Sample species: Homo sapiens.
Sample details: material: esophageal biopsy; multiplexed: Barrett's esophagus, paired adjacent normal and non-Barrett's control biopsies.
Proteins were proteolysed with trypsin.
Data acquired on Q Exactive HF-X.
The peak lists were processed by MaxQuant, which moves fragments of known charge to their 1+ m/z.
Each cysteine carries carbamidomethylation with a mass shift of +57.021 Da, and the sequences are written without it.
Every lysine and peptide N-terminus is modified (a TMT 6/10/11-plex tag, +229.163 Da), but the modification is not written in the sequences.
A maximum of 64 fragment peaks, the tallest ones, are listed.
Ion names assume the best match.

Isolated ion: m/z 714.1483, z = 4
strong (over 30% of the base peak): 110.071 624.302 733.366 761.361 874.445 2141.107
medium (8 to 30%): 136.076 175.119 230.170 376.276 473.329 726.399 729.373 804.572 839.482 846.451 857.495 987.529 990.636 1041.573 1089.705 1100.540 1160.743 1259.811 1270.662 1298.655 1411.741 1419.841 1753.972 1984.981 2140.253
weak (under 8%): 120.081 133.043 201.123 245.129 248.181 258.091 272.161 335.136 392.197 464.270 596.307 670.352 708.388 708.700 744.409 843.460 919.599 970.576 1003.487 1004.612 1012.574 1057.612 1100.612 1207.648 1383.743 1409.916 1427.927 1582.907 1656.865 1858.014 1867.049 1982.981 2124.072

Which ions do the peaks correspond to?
{"y1": 376.28, "y3": 804.57, "y4": 919.60, "y5": 990.64, "y6": 1089.71, "y7": 1160.74, "y8": 1259.81, "y9": 1419.84, "y10": 1582.91, "y12": 1753.97, "y13": 1867.05, "b2": 464.27, "b3": 624.30, "b4": 761.36, "b5": 874.45, "b6": 987.53, "b7": 1100.61, "a3": 596.31, "a4": 733.37, "a5": 846.45, "internal-GNY": 335.14, "immonium H": 110.07, "immonium C(cam)": 133.04, "immonium Y": 136.08, "cleaved tag": 230.17}

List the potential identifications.
AYCHILLGNYCVAVADAKK
Probability correct: 0.99
Next best: nothing close

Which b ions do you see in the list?
b2, b3, b4, b5, b6 and b7.

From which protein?
Protein SGT1 homolog (SUGT1, Q9Y2Z0), residues 52 to 70.

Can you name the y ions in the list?
y1, y3, y4, y5, y6, y7, y8, y9, y10, y12 and y13.